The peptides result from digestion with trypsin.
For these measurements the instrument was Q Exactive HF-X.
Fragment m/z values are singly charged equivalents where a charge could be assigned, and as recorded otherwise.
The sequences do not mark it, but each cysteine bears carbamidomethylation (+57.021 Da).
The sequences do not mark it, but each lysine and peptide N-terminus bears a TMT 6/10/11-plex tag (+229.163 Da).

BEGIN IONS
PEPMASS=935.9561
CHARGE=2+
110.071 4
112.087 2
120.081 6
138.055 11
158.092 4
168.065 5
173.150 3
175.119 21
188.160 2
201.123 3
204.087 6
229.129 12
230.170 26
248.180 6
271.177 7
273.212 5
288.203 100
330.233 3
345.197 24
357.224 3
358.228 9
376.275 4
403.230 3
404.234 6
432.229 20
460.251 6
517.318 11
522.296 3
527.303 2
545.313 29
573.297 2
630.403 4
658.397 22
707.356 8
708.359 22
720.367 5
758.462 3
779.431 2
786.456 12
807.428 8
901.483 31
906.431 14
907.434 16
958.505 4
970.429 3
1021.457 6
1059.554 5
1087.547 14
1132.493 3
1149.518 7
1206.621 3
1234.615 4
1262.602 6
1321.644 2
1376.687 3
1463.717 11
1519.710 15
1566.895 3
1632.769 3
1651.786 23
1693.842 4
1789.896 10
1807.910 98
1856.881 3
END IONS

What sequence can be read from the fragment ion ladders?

The precursor appears at m/z 935.9561 with charge 2+; its neutral mass is 1869.898 Da.

y ions, from the C-terminus, starting at water plus a proton (19.018):
y1 175.119: +156.101 = R
y2 288.203: +113.084 = L/I
y3 403.230: +115.027 = D
y? 970.429: +567.199 = residues left unassigned
MH+ minus the last y ion: 900.48 = residues left unassigned

b ladder from the N-terminus, baseline proton = 1.007:
b1 345.197: +344.190 = D with the terminal +229.16
b2 432.229: +87.032 = S
b3 545.313: +113.084 = L/I
b4 658.397: +113.084 = L/I
b5 786.456: +128.059 = Q
b6 901.483: +115.027 = D
b7 958.505: +57.022 = G
b8 1087.547: +129.042 = E
b9 1234.615: +147.068 = F
b10 1321.644: +87.029 = S

Across the two ladders, b 1321.644 to the complement of y 403.230: 147.04 = M(+15.99)

Assigned peptide DSLLQDGEFSM(ox)DLR, theoretical mass 1869.898 Da. The mass differences alone cannot distinguish L from I.

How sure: 99%
Assigned peaks: 288.203 y2 | 901.483 b6 | 545.313 b3 | 230.170 whole tag | 345.197 b1 | 658.397 b4 | 175.119 y1 | 432.229 b2 | 1519.710 b12-CH4SO | 1087.547 b8 | 906.431 y8-CH4SO | 786.456 b5 | 517.318 a3 | 271.177 y2-NH3 | 1149.518 y10-CH4SO | 404.234 a2 | 1262.602 y11-CH4SO | 1021.457 y9-CH4SO | 120.081 F immonium | 720.367 y6-CH4SO | 1059.554 a8 | 630.403 a4 | 958.505 b7 | 158.092 y1-NH3 | 1234.615 b9 | 970.429 y8 | 201.123 int(SL) | 403.230 y3 | 758.462 a5 | 1206.621 a9 | 573.297 y5-CH4SO | 1321.644 b10 | 527.303 b3-H2O | 112.087 R-NH3 immonium